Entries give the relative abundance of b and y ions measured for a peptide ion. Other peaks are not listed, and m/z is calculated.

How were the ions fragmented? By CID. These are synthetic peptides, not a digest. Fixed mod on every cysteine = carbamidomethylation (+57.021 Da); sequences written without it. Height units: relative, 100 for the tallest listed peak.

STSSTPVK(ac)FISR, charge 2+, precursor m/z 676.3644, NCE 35
262.151	7 [y2]
276.119	2 [b3]
363.151	1 [b4]
375.235	6 [y3]
444.769	7 [y7 2+]
464.199	8 [b5]
495.293	3 [y8 2+]
522.303	12 [y4]
538.809	1 [y9 2+]
582.325	15 [y10 2+]
660.320	2 [b7]
692.409	7 [y5]
791.477	2 [y6]
830.425	2 [b8]
888.530	100 [y7]
977.494	2 [b9]
989.578	11 [y8]
1076.610	7 [y9]
1090.578	5 [b10]
1163.642	5 [y10]
1177.610	2 [b11]

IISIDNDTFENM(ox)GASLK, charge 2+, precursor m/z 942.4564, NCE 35
314.207	4 [b3]
347.229	17 [y3]
418.266	4 [y4]
427.292	6 [b4]
475.287	30 [y5]
506.742	4 [y9 2+]
542.318	13 [b5]
557.266	11 [y10 2+]
614.779	6 [y11 2+]
622.323	22 [y6]
656.361	30 [b6]
671.801	17 [y12 2+]
729.314	11 [y13 2+]
736.366	59 [y7]
771.388	26 [b7]
785.856	22 [y14 2+]
829.372	100 [y15 2+]
865.408	61 [y8]
872.436	19 [b8]
885.914	17 [y16 2+]
1012.477	61 [y9]
1019.504	13 [b9]
1113.525	78 [y10]
1148.547	7 [b10]
1228.551	35 [y11]
1262.590	7 [b11]
1342.594	44 [y12]
1409.625	15 [b12]
1457.621	63 [y13]
1466.647	2 [b13]
1537.684	30 [b14]
1570.705	9 [y14]
1624.716	4 [b15]
1657.737	26 [y15]
1737.800	13 [b16]

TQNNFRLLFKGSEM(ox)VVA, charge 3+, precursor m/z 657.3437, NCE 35
494.272	1 [b8 2+]
631.854	1 [b10 2+]
841.920	19 [b14 2+]
870.959	3 [y15 2+]
891.454	100 [b15 2+]
940.988	7 [b16 2+]

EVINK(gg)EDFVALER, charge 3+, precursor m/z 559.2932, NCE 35
175.119	1 [y1]
229.118	2 [b2]
244.645	4 [y4 2+]
294.179	7 [y5 2+]
304.162	11 [y2]
342.202	2 [b3]
367.713	4 [y6 2+]
417.246	36 [y3]
425.227	2 [y7 2+]
456.245	1 [b4]
471.730	2 [b7 2+]
488.283	100 [y4]
489.748	20 [y8 2+]
545.264	5 [b8 2+]
587.351	26 [y5]
594.798	13 [b9 2+]
610.817	5 [y9 2+]
630.317	7 [b10 2+]
667.839	14 [y10 2+]
686.859	4 [b11 2+]
724.381	12 [y11 2+]
734.420	7 [y6]
751.380	1 [b12 2+]
849.446	4 [y7]
1089.521	1 [b8]

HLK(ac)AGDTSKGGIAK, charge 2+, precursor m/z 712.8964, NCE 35
218.150	2 [y2]
251.150	31 [b2]
331.234	1 [y3]
388.255	4 [y4]
421.256	17 [b3]
445.277	17 [y5]
492.293	18 [b4]
502.772	2 [y11 2+]
547.783	3 [b11 2+]
549.314	5 [b5]
573.372	5 [y6]
587.825	14 [y12 2+]
604.325	8 [b12 2+]
639.844	16 [b13 2+]
644.367	36 [y13 2+]
660.404	6 [y7]
664.341	37 [b6]
761.452	38 [y8]
765.389	10 [b7]
852.421	10 [b8]
876.479	8 [y9]
933.500	38 [y10]
980.516	13 [b9]
1004.537	65 [y11]
1037.537	2 [b10]
1094.559	3 [b11]
1174.643	100 [y12]
1207.643	12 [b12]
1278.680	5 [b13]
1287.727	8 [y13]

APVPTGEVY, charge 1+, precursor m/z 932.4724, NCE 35
466.266	6 [b5]
523.287	2 [b6]
652.330	15 [b7]
665.314	100 [y6]
751.398	31 [b8]
764.383	7 [y7]
861.435	2 [y8]

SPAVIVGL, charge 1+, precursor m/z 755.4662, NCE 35
256.129	6 [b3]
288.192	1 [y3]
355.198	19 [b4]
401.276	5 [y4]
468.282	57 [b5]
500.344	28 [y5]
567.350	100 [b6]
571.381	8 [y6]
624.372	56 [b7]

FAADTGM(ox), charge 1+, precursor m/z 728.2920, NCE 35
219.113	4 [b2]
223.075	11 [y2]
290.150	3 [b3]
324.122	47 [y3]
405.177	28 [b4]
439.149	43 [y4]
506.225	100 [b5]
510.186	87 [y5]
563.246	93 [b6]
581.224	6 [y6]

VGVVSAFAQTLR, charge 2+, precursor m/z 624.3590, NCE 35
256.166	22 [b3]
288.203	11 [y2]
355.234	18 [b4]
389.251	24 [y3]
442.266	11 [b5]
496.780	14 [y9 2+]
513.303	32 [b6]
517.309	34 [y4]
546.314	7 [y10 2+]
574.825	4 [y11 2+]
588.346	57 [y5]
660.372	21 [b7]
731.409	18 [b8]
735.415	98 [y6]
806.452	46 [y7]
859.467	17 [b9]
893.484	100 [y8]
960.515	8 [b10]
992.552	29 [y9]
1073.599	20 [b11]
1148.642	1 [y11]

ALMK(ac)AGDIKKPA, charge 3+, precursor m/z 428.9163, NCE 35
185.128	8 [b2]
278.694	8 [y5 2+]
364.719	2 [y7 2+]
400.237	7 [y8 2+]
485.290	9 [y9 2+]
486.274	6 [b4]
550.810	100 [y10 2+]
607.352	3 [y11 2+]
729.360	2 [b7]

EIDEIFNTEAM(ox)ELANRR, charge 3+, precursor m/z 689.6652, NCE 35
358.161	3 [b3]
487.203	1 [b4]
553.275	2 [y9 2+]
600.288	2 [b5]
603.798	6 [y10 2+]
660.820	19 [y11 2+]
734.354	100 [y12 2+]
790.896	31 [y13 2+]
855.417	6 [y14 2+]
912.931	23 [y15 2+]